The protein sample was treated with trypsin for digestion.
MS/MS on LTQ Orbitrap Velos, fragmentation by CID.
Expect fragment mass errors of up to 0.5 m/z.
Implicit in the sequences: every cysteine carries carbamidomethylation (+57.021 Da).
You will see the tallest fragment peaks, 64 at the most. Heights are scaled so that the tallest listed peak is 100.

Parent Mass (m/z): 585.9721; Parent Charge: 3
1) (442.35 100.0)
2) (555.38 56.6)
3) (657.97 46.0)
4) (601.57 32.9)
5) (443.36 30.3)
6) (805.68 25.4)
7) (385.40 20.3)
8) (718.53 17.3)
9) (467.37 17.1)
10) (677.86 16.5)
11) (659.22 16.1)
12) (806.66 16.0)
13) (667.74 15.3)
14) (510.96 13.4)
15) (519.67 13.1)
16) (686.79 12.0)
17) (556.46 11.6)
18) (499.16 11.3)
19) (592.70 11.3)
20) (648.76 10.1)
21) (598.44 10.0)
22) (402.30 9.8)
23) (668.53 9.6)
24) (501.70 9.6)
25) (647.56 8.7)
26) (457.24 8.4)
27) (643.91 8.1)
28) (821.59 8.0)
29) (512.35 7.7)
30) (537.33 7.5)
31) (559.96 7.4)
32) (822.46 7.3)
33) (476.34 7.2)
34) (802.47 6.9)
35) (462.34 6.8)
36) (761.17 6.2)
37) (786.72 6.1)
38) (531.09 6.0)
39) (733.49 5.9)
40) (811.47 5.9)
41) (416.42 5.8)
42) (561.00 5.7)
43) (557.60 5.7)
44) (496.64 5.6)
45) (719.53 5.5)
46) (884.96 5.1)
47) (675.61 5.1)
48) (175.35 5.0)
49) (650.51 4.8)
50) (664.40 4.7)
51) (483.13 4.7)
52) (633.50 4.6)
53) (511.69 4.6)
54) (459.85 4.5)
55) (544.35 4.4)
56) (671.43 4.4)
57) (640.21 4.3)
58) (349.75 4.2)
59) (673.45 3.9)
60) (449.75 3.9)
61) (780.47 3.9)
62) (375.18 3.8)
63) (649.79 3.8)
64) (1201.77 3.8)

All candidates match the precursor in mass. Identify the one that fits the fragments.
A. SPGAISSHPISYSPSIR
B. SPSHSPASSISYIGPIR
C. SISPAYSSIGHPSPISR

B fits best. Looking at matched b and y ions, we get 3 for A, 16 for B and 5 for C.

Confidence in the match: confident
Marked peaks: y(1) at 175.35, y(3) at 385.40, y(4) at 442.35, y(4) isotope at 443.36, y(8)++ at 459.85, b(10)-H2O++ at 467.37, b(10)++ at 476.34, b(11)-H2O++ at 510.96, b(11)++ at 519.67, y(5) at 555.38, y(5) isotope at 556.46, b(12)-H2O++ at 592.70, b(12)++ at 601.57, b(13)-H2O++ at 648.76, b(13)++ at 657.97, b(7) at 664.40, b(14)++ at 686.79, y(6) at 718.53, y(6) isotope at 719.53, b(8)-H2O at 733.49, y(15)++ at 786.72, y(7) at 805.68, y(7) isotope at 806.66, b(12) at 1201.77